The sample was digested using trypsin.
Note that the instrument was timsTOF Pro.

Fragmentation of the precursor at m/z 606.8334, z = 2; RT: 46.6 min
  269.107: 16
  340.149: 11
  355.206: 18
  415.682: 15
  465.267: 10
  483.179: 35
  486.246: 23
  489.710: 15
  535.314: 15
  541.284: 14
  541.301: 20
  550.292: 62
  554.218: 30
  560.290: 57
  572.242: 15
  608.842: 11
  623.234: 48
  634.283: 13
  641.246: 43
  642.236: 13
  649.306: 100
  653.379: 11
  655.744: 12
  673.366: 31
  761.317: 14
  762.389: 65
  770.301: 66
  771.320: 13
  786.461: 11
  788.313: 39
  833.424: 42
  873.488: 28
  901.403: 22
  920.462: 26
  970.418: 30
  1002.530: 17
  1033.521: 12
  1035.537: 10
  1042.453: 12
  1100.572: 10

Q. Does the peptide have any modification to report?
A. No reportable modification.

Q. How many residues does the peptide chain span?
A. It contains 10 residues.

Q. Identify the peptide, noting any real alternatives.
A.
#1 IPESLLAWQR (prob. 99%)

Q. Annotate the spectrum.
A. [(541.301, "y9-H2O 2+"), (550.292, "y9 2+"), (560.290, "y4"), (653.379, "b6"), (673.366, "y5"), (786.461, "y6"), (873.488, "y7"), (1002.530, "y8")]

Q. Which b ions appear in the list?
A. b6.